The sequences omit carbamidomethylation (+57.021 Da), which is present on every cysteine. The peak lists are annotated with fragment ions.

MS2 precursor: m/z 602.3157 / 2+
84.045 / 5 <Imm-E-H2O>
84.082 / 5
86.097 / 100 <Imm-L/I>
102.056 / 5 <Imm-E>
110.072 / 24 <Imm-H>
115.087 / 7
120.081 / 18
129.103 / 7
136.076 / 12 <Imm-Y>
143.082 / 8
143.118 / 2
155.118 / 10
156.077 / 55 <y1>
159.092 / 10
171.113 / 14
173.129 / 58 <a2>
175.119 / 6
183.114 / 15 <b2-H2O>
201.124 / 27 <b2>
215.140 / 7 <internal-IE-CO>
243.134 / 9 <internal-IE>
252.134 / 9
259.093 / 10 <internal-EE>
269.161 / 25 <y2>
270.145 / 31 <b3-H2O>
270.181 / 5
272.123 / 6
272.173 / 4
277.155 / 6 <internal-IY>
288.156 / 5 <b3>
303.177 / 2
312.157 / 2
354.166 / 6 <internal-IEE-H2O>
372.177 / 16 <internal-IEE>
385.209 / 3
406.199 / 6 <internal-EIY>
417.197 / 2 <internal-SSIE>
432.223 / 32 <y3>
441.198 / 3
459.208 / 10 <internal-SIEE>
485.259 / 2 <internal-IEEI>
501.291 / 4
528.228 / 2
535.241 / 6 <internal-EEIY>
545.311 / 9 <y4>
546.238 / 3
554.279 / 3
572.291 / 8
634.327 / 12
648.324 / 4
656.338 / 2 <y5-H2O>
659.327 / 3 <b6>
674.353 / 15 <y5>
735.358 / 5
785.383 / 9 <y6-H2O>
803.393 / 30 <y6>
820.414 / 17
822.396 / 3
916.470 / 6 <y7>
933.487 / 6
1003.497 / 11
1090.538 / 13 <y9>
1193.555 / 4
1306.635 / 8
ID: ISSIEEIYLH
Confidence: very strong, 99%
Modified residues: none | Bond coverage: 9 of 9 | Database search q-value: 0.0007 | Source protein: Small ribosomal subunit protein uS5 (BJF96_g712, A0A2J8FMG1) | Protein's organism: Verticillium dahliae | Specificity: one end was not made by the enzyme | Order not shown by the fragments: none

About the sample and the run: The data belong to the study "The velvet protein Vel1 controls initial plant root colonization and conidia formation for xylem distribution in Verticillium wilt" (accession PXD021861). The sample originates from Verticillium dahliae JR2. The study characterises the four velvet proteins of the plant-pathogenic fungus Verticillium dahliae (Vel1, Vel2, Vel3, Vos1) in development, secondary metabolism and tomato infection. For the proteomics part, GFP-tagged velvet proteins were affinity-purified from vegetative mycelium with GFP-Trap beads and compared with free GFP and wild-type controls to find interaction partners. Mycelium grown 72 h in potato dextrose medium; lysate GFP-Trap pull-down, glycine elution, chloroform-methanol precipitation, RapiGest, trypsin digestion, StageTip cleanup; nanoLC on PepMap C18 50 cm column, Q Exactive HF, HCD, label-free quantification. Conditions of this sample: strain: JR2; material: mycelium; medium: potato dextrose medium; time: 72 h growth; extract: GFP-Trap affinity pull-down. Digestion of the proteins employed trypsin. Instrument used: Q Exactive HF. The software merged each recognised isotope cluster into one peak at charge 1.